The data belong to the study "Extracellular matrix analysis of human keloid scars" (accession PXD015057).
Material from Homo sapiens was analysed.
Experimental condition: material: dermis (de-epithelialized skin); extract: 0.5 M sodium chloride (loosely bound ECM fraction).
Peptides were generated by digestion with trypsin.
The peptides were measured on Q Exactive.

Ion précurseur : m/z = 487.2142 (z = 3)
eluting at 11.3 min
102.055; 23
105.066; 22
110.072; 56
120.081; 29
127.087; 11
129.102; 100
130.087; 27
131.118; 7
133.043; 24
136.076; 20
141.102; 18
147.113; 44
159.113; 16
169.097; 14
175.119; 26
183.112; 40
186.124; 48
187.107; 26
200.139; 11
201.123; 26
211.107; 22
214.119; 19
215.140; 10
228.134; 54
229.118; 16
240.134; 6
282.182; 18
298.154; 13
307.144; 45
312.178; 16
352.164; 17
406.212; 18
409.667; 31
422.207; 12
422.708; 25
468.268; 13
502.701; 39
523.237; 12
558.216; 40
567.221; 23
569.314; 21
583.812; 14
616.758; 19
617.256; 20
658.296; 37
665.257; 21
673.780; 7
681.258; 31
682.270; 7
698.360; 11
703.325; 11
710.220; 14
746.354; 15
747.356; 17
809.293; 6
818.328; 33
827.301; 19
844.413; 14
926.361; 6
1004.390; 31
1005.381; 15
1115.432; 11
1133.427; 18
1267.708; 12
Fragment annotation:
mz,ion
147.11,y_1 +K
307.14,y_2 +C[+57.0215]
406.21,y_3 +V
818.33,y_6 +HC[+57.0215]D
409.67,y_6²⁺
1004.39,y_8 +GE
502.70,y_8²⁺
1133.43,y_9 +E
567.22,y_9²⁺
616.76,y_10²⁺ +V
673.78,y_11²⁺ +N
228.13,b_2 +LN
129.10,y_1-H2O
130.09,y_1-NH3
1115.43,y_9-H2O
558.22,y_9-H2O²⁺
665.26,y_11-NH3²⁺
211.11,b_2-NH3
200.14,a_2
186.12,internal NV-CO
201.12,internal VE-CO
214.12,internal NV
229.12,internal VE
102.06,Imm-E
110.07,Imm-H
133.04,Imm-C(cam)
617.26,y_10²⁺ iso1
Ranked matches:
- LNVEGEHC[+57.0215]DVC[+57.0215]K	firm, 99%
Modifications: carbamidomethylation on C8 and carbamidomethylation on C11
Elemental formula: C58H94N18O22S2
Cleavages seen: 8 of 11
Order taken from the database: G5-E6, H7-D9